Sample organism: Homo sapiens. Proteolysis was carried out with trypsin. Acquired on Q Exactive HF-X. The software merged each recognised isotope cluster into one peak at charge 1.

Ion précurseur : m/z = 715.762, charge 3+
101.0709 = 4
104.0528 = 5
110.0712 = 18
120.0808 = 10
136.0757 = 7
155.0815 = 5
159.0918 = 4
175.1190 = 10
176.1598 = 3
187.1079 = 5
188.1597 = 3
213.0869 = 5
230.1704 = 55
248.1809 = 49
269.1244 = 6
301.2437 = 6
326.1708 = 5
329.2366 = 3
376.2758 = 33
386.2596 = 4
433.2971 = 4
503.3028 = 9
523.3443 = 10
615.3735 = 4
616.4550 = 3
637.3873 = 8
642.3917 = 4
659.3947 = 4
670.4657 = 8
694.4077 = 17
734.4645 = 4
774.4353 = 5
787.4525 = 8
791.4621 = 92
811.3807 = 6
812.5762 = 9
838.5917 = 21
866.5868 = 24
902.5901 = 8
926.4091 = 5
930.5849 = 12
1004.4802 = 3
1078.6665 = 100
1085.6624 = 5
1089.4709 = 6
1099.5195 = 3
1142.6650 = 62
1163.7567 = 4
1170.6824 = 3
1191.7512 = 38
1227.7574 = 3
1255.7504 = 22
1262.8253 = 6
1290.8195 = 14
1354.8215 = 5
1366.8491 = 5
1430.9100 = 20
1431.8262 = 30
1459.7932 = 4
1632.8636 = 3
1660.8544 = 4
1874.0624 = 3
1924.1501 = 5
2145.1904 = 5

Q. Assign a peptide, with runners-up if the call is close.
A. [TMT6plex]-M[Oxidation]K[TMT6plex]PVPDLVPGNFK[TMT6plex]
Est. probability: 0.99
Also possible: none in contention

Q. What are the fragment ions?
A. 104.0528 imm M | 120.0808 imm F | 230.1704 intact tag | 269.1244 int. PGN | 326.1708 int. PDL | 376.2758 y1 | 523.3443 y2 | 637.3873 y3 | 670.4657 b2-CH4SO | 694.4077 y4 | 734.4645 b2 | 774.4353 y5-NH3 | 791.4621 y5 | 866.5868 b4-CH4SO | 902.5901 a4 | 930.5849 b4 | 1078.6665 b6-CH4SO | 1142.6650 b6 | 1191.7512 b7-CH4SO | 1227.7574 a7 | 1255.7504 b7 | 1290.8195 b8-CH4SO | 1354.8215 b8

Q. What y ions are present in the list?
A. y1, y2, y3, y4 and y5.

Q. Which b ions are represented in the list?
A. b2, b4, b6, b7 and b8.

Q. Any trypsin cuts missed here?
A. Missed cleavages: none.